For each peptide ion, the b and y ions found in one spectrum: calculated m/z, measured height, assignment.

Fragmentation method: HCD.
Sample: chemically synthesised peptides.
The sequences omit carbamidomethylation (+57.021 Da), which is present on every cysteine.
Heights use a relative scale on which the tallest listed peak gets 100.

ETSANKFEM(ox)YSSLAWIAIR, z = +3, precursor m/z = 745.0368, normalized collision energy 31
175.119	20	y1
231.098	12	b2
288.203	12	y2
329.705	2	y5^2
359.240	35	y3
472.324	41	y4
527.729	4	b9^2
609.261	5	b10^2
658.404	85	y5
729.441	100	y6
778.373	4	b7
842.525	27	y7
865.950	2	y14^2
907.416	7	b8
922.972	4	y15^2
929.557	55	y8
958.490	5	y16^2
973.454	4	b17^2
1002.006	14	y17^2
1016.589	30	y9
1054.451	7	b9
1179.652	14	y10
1326.688	2	y11
1455.730	2	y12

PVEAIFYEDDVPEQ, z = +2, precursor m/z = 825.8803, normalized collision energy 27
147.076	14	y1
197.128	2	b2
276.119	4	y2
326.171	4	b3
373.172	100	y3
397.208	12	b4
472.240	2	y4
510.292	11	b5
657.361	10	b6
820.424	5	b7
949.467	3	b8
1064.494	2	b9
1179.520	14	b10
1278.589	8	b11

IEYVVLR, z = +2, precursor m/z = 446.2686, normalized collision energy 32
175.119	25	y1
243.134	28	b2
288.203	8	y2
387.271	19	y3
406.197	3	b3
486.340	25	y4
649.403	100	y5
778.446	49	y6

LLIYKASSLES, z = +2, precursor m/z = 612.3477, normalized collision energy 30
106.050	20	y1
227.175	100	b2
235.092	12	y2
340.259	15	b3
348.177	2	y3
503.323	3	b4
555.806	4	y10^2
593.278	13	y6
702.455	3	b6
721.373	19	y7
789.487	6	b7
876.519	12	b8
884.436	35	y8
989.603	11	b9
997.520	52	y9
1110.604	7	y10

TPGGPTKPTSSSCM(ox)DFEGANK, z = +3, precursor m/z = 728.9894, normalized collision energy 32
147.113	31	y1
199.108	95	b2
256.129	36	b3
261.156	74	y2
313.151	66	b4
332.193	19	y3
389.214	100	y4
410.203	18	b5
464.197	8	y8^2
511.251	12	b6
518.257	48	y5
544.213	45	y9^2
549.775	8	b12^2
587.729	9	y10^2
639.346	39	b7
665.325	77	y6
703.308	14	b14^2
736.399	6	b8
760.821	25	b15^2
773.811	21	y14^2
780.352	81	y7
834.356	5	b16^2
837.446	10	b9
837.859	12	y15^2
924.479	8	b10
927.388	62	y8
936.909	29	y17^2
965.419	21	y18^2
993.930	78	y19^2
1011.511	16	b11
1042.457	12	y20^2
1087.418	27	y9
1098.543	13	b12
1174.450	27	y10
1258.573	6	b13
1261.482	17	y11
1348.514	10	y12
1546.615	50	y14

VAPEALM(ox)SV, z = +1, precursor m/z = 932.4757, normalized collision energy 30
171.113	2	b2
268.166	2	b3
352.154	24	y3
397.208	8	b4
465.238	12	y4
468.245	20	b5
536.275	8	y5
581.329	25	b6
728.365	13	b7
762.370	100	y7
815.397	5	b8
833.407	6	y8

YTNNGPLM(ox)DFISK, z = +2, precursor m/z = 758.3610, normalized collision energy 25
147.113	15	y1
234.145	90	y2
265.118	32	b2
347.229	24	y3
379.161	10	b3
483.752	10	y8^2
493.204	24	b4
494.297	20	y4
512.263	10	y9^2
550.226	20	b5
569.284	17	y10^2
609.324	29	y5
626.306	61	y11^2
676.829	29	y12^2
756.360	22	y6
869.444	7	y7
966.496	83	y8
1022.425	7	b9
1023.518	100	y9
1137.561	49	y10
1169.493	5	b10
1251.604	39	y11
1282.577	10	b11
1352.651	5	y12
1369.609	2	b12

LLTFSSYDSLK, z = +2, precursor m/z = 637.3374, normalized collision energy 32
147.113	31	y1
227.175	50	b2
260.197	5	y2
328.223	15	b3
347.229	18	y3
462.256	11	y4
625.319	8	y5
712.351	25	y6
799.383	71	y7
946.452	42	y8
1047.499	100	y9
1160.583	13	y10

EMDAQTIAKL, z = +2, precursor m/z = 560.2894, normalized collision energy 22
132.102	44	y1
260.197	81	y2
261.090	25	b2
331.234	81	y3
376.117	6	b3
430.248	6	y8^2
444.318	44	y4
494.742	25	b9^2
495.768	6	y9^2
545.366	81	y5
673.424	50	y6
744.461	38	y7
789.345	6	b7
859.488	100	y8
988.477	12	b9

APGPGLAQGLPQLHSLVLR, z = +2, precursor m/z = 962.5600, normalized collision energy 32
169.097	7	b2
175.119	11	y1
226.119	4	b3
288.203	7	y2
323.171	1	b4
380.193	4	b5
387.271	6	y3
493.277	25	b6
500.355	4	y4
531.825	3	y9^2
564.314	11	b7
587.388	14	y5
680.907	1	y12^2
692.373	8	b8
716.425	4	y13^2
724.446	15	y6
749.394	4	b9
801.478	1	y15^2
837.531	7	y7
850.004	19	y16^2
862.478	17	b10
878.515	20	y17^2
927.041	30	y18^2
965.589	3	y8
1062.642	100	y9
1175.726	9	y10
1200.674	2	b13
1232.747	40	y11
1337.732	2	b14
1360.806	26	y12
1431.843	32	y13
1544.927	4	y14
1601.949	3	y15
1699.001	2	y16
1756.023	10	y17